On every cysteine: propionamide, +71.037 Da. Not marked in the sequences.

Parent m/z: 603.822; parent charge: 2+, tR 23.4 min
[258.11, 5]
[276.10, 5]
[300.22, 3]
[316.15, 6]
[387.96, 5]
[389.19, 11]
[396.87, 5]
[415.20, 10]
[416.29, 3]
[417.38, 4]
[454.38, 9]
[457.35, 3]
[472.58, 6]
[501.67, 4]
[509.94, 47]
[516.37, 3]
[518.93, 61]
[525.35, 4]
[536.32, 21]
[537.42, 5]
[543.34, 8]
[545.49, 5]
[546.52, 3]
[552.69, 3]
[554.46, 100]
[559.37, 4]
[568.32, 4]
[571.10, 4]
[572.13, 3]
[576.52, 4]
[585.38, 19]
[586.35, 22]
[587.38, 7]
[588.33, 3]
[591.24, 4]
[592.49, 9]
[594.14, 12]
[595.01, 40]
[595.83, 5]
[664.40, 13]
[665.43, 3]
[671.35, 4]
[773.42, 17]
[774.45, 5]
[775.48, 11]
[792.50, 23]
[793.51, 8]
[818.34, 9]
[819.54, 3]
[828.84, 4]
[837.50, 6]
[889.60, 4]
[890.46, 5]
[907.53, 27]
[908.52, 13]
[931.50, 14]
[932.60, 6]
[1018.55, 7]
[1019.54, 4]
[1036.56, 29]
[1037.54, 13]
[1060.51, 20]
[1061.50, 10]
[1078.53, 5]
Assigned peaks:
258.11  y2-H2O
276.10  y2
300.22  b3
389.19  y3
396.87  y6²⁺
415.20  b4
416.29  b4 iso1
454.38  y7²⁺
509.94  y8-H2O²⁺
518.93  y8²⁺
536.32  y4
537.42  y4 iso1
543.34  b5
554.46  y9²⁺
595.01  precursor-H2O²⁺
664.40  y5
665.43  y5 iso1
671.35  b6
775.48  y6-NH3
792.50  y6
793.51  y6 iso1
818.34  b7
890.46  y7-NH3
907.53  y7
908.52  y7 iso1
931.50  b8
932.60  b8 iso1
1018.55  y8-H2O
1036.56  y8
1037.54  y8 iso1
1060.51  b9
1061.50  b9 iso1
Call: VAEDQKFLEK
Conf.: very high, 99%
PTMs: none; Calculated monoisotopic mass: 1205.6292 Da; Share of listed intensity explained: 74%; Bonds covered: 9 of 9; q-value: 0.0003; Order not fixed by the main ion series: none

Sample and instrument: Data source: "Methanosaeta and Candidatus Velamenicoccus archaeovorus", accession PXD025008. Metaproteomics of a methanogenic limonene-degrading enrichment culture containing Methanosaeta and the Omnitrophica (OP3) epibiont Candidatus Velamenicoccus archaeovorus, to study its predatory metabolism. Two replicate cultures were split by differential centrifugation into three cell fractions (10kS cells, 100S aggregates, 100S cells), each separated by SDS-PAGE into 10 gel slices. Protein cleavage by trypsin. Run on LTQ Orbitrap Velos, fragmented with CID. The fragment scans are low resolution (about ±0.5 m/z).